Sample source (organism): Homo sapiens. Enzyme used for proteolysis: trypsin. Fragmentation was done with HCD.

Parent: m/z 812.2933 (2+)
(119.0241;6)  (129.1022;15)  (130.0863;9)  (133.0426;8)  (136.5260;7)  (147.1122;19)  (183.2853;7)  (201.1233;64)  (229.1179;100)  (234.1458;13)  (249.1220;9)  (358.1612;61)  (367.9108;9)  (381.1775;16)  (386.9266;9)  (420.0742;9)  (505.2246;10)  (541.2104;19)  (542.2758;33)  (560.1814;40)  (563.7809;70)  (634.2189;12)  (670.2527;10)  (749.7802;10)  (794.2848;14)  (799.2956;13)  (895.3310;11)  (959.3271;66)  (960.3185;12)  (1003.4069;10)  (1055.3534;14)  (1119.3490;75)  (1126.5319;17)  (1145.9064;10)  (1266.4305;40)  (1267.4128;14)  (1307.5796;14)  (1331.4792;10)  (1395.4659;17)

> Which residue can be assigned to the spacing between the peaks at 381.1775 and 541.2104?
A gap of 160.0329 fits cysteine (C) with carbamidomethylation, residue mass 160.0306.

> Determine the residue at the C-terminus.
K = lysine.

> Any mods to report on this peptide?
Yes, carbamidomethylation on C5, carbamidomethylation on C6, carbamidomethylation on C9 and oxidation on M10.

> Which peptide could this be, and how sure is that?
VEEFC[+57.0215]C[+57.0215]EEC[+57.0215]M[+15.9949]SK - secure

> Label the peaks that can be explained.
229.1179 (b2+); 1119.3490 (y8+); 959.3271 (y7+); 201.1233 (a2+); 358.1612 (b3+); 560.1814 (y8++); 1266.4305 (y9+); 147.1122 (y1+); 541.2104 (y4+); 1395.4659 (y10+); 381.1775 (y3+); 129.1022 (y1-H2O+); 1055.3534 (y8-CH4SO+); 234.1458 (y2+); 799.2956 (y6+); 895.3310 (y7-CH4SO+); 670.2527 (y5+); 505.2246 (b4+); 130.0863 (y1-NH3+); 133.0426 (imm C(cam))

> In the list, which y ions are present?
y1, y2, y3, y4, y5, y6, y7, y8, y9 and y10.

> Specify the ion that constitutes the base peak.
m/z 229.1179 is assigned as b2+, that is, the first 2 residues (VE), charge 1+.

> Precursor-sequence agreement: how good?
That is an error of 0.0 ppm, since the calculated m/z is 812.2933.

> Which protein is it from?
Zinc finger MYM-type protein 4 (ZMYM4, Q5VZL5), residues 794 to 805.